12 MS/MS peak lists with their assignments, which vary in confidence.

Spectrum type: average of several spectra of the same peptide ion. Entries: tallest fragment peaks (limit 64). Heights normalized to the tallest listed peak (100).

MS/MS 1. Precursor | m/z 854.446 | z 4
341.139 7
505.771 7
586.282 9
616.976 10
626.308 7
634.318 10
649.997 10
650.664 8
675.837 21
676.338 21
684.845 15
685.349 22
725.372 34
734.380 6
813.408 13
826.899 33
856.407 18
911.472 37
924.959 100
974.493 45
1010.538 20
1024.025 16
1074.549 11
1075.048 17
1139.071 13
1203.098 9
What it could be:
  VVQEEVQVVQETVVPVPSEEDKEAEAALVHK: good
Ion assignments:
| m/z | ion |
|---|---|
| 616.976 | y17 3+ |
| 649.997 | y18 3+ |
| 826.899 | y15 2+ |
| 911.472 | b8 |
| 924.959 | y17 2+ |
| 974.493 | y18 2+ |
| 1010.538 | b9 |
| 1024.025 | y19 2+ |
| 1074.549 | y20 2+ |
| 1075.048 | y20 2+ 13C |
| 1139.071 | y21 2+ |
| 1203.098 | y22 2+ |

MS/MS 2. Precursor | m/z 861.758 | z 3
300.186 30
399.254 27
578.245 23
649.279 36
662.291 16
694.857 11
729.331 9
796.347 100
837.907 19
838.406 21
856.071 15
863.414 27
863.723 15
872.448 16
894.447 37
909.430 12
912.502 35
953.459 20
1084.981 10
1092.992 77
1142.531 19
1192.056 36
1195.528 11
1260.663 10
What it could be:
  TVVVPQDHVWVQGDNIFASNDSR: good
Ion assignments:
| m/z | ion |
|---|---|
| 300.186 | b3 |
| 399.254 | b4 |
| 578.245 | y5 |
| 649.279 | y6 |
| 662.291 | y12 2+ |
| 694.857 | b12 2+ |
| 796.347 | y7 |
| 837.907 | b15 2+ |
| 838.406 | b15 2+ 13C |
| 856.071 | p-NH3 3+ |
| 894.447 | b16 2+ |
| 909.430 | y8 |
| 1092.992 | y19 2+ |
| 1142.531 | y20 2+ |
| 1192.056 | y21 2+ |
| 1195.528 | y11 |
| 1260.663 | b11 |

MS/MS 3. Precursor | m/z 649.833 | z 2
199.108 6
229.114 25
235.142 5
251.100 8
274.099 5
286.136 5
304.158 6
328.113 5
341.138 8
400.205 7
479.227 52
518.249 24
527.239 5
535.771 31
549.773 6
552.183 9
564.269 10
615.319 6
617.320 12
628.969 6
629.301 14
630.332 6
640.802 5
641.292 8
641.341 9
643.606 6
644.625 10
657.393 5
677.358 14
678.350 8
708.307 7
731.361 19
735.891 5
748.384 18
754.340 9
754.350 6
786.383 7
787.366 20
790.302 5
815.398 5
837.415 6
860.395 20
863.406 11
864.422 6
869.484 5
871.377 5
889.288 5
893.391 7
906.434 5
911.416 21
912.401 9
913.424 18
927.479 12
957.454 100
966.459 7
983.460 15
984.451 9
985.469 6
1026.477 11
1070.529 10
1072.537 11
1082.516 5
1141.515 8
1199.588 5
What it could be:
  VELPENVDVER: firm
Ion assignments:
| m/z | ion |
|---|---|
| 229.114 | b2 |
| 304.158 | y2 |
| 341.138 | int(PEN) |
| 479.227 | y8 2+ |
| 518.249 | y4 |
| 535.771 | y9 2+ |
| 617.320 | y5 |
| 731.361 | y6 |
| 860.395 | y7 |
| 957.454 | y8 |
| 1070.529 | y9 |
| 1199.588 | y10 |

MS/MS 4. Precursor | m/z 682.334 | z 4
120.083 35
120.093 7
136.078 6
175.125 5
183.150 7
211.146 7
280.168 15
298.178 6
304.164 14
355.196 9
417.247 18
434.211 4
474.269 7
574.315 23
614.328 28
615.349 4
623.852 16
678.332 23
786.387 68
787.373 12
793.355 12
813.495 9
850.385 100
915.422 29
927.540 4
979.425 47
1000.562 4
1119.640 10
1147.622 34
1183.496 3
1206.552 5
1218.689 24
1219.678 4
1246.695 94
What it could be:
  VGYNPDK(ac)IAFVPISGFEGDNM(ox)IER: fair
  (ac)-VGYNPDKIAFVPISGFEGDNM(ox)IER: speculative
Same sequence; the site is what is uncertain.
Ion assignments for the first candidate:
| m/z | ion |
|---|---|
| 120.083 | imm(F) |
| 136.078 | imm(Y) |
| 175.125 | y1 |
| 183.150 | int(PI-CO) |
| 211.146 | int(PI) |
| 280.168 | int(PIS-H2O) |
| 298.178 | int(PIS) |
| 304.164 | y2 |
| 355.196 | int(PISG) |
| 417.247 | y3 |
| 434.211 | b4 |
| 574.315 | b10 2+ |
| 614.328 | y5-CH4SO |
| 623.852 | b11 2+ |
| 678.332 | y5 |
| 786.387 | y7-CH4SO |
| 793.355 | y6 |
| 850.385 | y7 |
| 915.422 | y8-CH4SO |
| 979.425 | y8 |
| 1000.562 | b9 |
| 1147.622 | b10 |
| 1183.496 | y10 |
| 1206.552 | y11-CH4SO |
| 1246.695 | b11 |

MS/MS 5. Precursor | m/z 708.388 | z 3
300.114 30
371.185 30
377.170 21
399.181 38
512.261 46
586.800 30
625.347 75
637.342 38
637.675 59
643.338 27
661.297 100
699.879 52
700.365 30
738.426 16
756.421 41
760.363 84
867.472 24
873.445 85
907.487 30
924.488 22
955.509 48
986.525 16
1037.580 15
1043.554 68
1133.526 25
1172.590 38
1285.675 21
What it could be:
  VNPSDVIILEGILVFHDSR: firm
Ion assignments:
| m/z | ion |
|---|---|
| 300.114 | int(PSD) |
| 377.170 | y3 |
| 399.181 | int(PSDV) |
| 512.261 | int(PSDVI) |
| 586.800 | y10 2+ |
| 625.347 | int(PSDVII) |
| 637.342 | y17 3+ |
| 637.675 | y17 3+ 13C |
| 643.338 | y11 2+ |
| 661.297 | y5 |
| 699.879 | y12 2+ |
| 756.421 | y13 2+ |
| 760.363 | y6 |
| 873.445 | y7 |
| 955.509 | y17 2+ |
| 986.525 | y8 |
| 1043.554 | y9 |
| 1172.590 | y10 |
| 1285.675 | y11 |

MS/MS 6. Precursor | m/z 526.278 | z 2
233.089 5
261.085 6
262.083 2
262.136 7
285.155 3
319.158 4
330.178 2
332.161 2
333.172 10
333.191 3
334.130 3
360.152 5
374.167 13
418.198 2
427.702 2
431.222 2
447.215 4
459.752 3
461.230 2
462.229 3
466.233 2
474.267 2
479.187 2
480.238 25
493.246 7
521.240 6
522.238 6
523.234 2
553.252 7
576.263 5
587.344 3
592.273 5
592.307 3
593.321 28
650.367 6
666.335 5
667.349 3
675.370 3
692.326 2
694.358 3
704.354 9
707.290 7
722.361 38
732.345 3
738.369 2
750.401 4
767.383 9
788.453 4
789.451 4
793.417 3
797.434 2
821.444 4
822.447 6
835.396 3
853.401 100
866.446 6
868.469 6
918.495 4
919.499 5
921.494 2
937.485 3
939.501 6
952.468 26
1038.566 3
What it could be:
  VVMELFADK: firm
Ion assignments:
| m/z | ion |
|---|---|
| 233.089 | int(ME-CO) |
| 261.085 | int(ME) |
| 262.083 | int(ME) 13C |
| 262.136 | y2 |
| 330.178 | b3 |
| 333.172 | y3 |
| 334.130 | int(FAD) |
| 360.152 | int(VME) |
| 374.167 | int(MEL) |
| 418.198 | y7-H2O 2+ |
| 447.215 | int(LFAD) |
| 461.230 | int(ELFA) |
| 462.229 | y4-H2O |
| 480.238 | y4 |
| 521.240 | int(MELF) |
| 593.321 | y5 |
| 704.354 | y6-H2O |
| 722.361 | y6 |
| 835.396 | y7-H2O |
| 853.401 | y7 |
| 952.468 | y8 |

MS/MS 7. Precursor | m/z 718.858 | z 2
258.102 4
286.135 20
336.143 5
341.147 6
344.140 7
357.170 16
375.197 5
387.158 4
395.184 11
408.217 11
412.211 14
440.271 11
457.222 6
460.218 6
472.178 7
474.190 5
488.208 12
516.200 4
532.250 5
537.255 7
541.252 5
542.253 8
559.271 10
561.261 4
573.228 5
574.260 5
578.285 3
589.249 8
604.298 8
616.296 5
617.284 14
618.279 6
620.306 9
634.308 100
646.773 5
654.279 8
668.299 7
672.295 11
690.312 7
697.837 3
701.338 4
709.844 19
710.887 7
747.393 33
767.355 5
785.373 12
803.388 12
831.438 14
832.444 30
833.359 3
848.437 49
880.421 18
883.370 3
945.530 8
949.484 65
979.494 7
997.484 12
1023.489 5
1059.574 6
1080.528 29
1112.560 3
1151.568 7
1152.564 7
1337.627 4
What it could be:
  VGEAMTTLPENFK: firm
Ion assignments:
| m/z | ion |
|---|---|
| 258.102 | int(GEA) |
| 286.135 | b3 |
| 357.170 | b4 |
| 408.217 | y3 |
| 460.218 | a5 |
| 488.208 | b5 |
| 532.250 | y9-NH3 2+ |
| 537.255 | y4 |
| 561.261 | a6 |
| 589.249 | b6 |
| 616.296 | y5-H2O |
| 617.284 | y5-NH3 |
| 618.279 | y5-NH3 13C |
| 634.308 | y5 |
| 672.295 | b7-H2O |
| 690.312 | b7 |
| 709.844 | p-H2O 2+ |
| 747.393 | y6 |
| 785.373 | b8-H2O |
| 803.388 | b8 |
| 848.437 | y7 |
| 949.484 | y8 |
| 1080.528 | y9 |
| 1151.568 | y10 |
| 1152.564 | y10 13C |
| 1337.627 | y12 |

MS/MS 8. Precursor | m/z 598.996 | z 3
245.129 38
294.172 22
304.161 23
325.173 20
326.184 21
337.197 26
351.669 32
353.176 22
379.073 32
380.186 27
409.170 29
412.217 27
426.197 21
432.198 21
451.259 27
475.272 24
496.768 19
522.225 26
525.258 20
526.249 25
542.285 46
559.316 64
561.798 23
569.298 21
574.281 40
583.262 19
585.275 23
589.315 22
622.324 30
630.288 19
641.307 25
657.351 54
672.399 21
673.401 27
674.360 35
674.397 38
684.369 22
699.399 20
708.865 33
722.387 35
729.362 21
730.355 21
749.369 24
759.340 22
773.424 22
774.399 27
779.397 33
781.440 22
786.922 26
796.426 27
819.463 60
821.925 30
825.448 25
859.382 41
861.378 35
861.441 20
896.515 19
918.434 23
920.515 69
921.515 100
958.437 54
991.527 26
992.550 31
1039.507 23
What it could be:
  VAATSLNFATFLQVQGK: good
Ion assignments:
| m/z | ion |
|---|---|
| 412.217 | b5-H2O |
| 542.285 | y5-NH3 |
| 559.316 | y5 |
| 657.351 | b7 |
| 672.399 | y6 |
| 819.463 | y7 |
| 920.515 | y8 |

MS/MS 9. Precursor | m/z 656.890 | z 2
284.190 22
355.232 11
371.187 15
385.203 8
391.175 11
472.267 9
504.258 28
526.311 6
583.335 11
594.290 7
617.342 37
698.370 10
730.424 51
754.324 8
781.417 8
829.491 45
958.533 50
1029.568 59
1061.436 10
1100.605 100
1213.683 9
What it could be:
  VLAAEVILLEDK: firm
Ion assignments:
| m/z | ion |
|---|---|
| 284.190 | b3 |
| 355.232 | b4 |
| 371.187 | int(AAEV) |
| 385.203 | int(LAAE) |
| 391.175 | y3 |
| 504.258 | y4 |
| 583.335 | b6 |
| 617.342 | y5 |
| 730.424 | y6 |
| 829.491 | y7 |
| 958.533 | y8 |
| 1029.568 | y9 |
| 1100.605 | y10 |
| 1213.683 | y11 |

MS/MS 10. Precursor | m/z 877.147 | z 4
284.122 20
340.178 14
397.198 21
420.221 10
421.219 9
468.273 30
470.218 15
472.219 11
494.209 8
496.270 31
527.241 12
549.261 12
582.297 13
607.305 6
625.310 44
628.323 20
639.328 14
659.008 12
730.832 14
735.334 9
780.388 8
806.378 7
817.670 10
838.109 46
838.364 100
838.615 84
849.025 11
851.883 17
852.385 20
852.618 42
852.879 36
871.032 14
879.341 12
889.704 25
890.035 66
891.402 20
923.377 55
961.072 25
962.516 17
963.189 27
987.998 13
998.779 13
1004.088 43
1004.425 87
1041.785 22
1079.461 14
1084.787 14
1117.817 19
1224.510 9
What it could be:
  VGPELELTGYGC(cam)EDHFLEQDTTAHAWEC(cam)LK: good
Ion assignments:
| m/z | ion |
|---|---|
| 284.122 | int(GPE) |
| 340.178 | int(PEL) |
| 397.198 | int(GPEL) |
| 420.221 | y3 |
| 468.273 | a5 |
| 472.219 | y7 2+ |
| 496.270 | b5 |
| 549.261 | y4 |
| 582.297 | int(PELEL) |
| 607.305 | b6-H2O |
| 625.310 | b6 |
| 735.334 | y5 |
| 806.378 | y6 |
| 838.109 | y28 4+ |
| 838.364 | y28 4+ 13C |
| 838.615 | y28 4+ 13C2 |
| 889.704 | y22 3+ |
| 890.035 | y22 3+ 13C |
| 923.377 | y23 3+ |
| 961.072 | y24 3+ |
| 1004.088 | y25 3+ |
| 1004.425 | y25 3+ 13C |
| 1041.785 | y26 3+ |
| 1079.461 | b19-NH3 2+ |
| 1084.787 | y27 3+ |

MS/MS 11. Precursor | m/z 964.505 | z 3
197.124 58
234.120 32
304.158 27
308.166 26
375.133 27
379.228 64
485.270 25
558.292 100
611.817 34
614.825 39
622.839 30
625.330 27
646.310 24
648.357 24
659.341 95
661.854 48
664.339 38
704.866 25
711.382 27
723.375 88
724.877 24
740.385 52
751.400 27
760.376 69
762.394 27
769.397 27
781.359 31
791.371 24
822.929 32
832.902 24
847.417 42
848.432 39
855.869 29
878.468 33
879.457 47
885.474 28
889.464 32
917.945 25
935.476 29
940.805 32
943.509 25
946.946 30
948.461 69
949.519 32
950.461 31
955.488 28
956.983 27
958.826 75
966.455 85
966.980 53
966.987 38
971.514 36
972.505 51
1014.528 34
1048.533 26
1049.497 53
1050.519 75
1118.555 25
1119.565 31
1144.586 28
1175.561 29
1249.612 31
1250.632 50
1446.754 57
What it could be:
  TTTPPATITSFGVATPVSITTSTTPSGAAR: good
Ion assignments:
| m/z | ion |
|---|---|
| 304.158 | b3 |
| 558.292 | y6 |
| 625.330 | y13 2+ |
| 659.341 | y7 |
| 723.375 | y15 2+ |
| 760.376 | y8 |
| 847.417 | y9 |
| 848.432 | y9 13C |
| 878.468 | y19-H2O 2+ |
| 943.509 | a10 |
| 948.461 | y10 |
| 958.826 | p-NH3 3+ |
| 971.514 | b10 |
| 1049.497 | y11 |
| 1118.555 | b11 |
| 1119.565 | b11 13C |
| 1144.586 | y12-H2O |
| 1175.561 | b12 |
| 1249.612 | y13 |
| 1446.754 | b15 |

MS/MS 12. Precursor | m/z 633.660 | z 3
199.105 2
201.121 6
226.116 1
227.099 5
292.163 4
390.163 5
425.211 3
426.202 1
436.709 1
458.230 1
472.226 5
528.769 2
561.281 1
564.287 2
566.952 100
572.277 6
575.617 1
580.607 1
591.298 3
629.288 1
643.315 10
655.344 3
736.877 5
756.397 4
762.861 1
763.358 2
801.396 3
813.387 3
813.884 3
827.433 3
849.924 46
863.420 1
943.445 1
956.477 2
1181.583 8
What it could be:
  TVPEYKPQEALAFYSR: firm
Ion assignments:
| m/z | ion |
|---|---|
| 199.105 | int(PE-CO) |
| 201.121 | b2 |
| 226.116 | int(PQ) |
| 227.099 | int(PE) |
| 292.163 | int(YK) |
| 390.163 | int(PEY) |
| 425.211 | y3 |
| 566.952 | y14 3+ |
| 572.277 | y4 |
| 591.298 | y10 2+ |
| 643.315 | y5 |
| 655.344 | y11 2+ |
| 736.877 | y12 2+ |
| 756.397 | y6 |
| 801.396 | y13 2+ |
| 827.433 | y7 |
| 849.924 | y14 2+ |
| 956.477 | y8 |
| 1181.583 | y10 |

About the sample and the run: Sample species: Zea mays. Fragmentation was done with CID.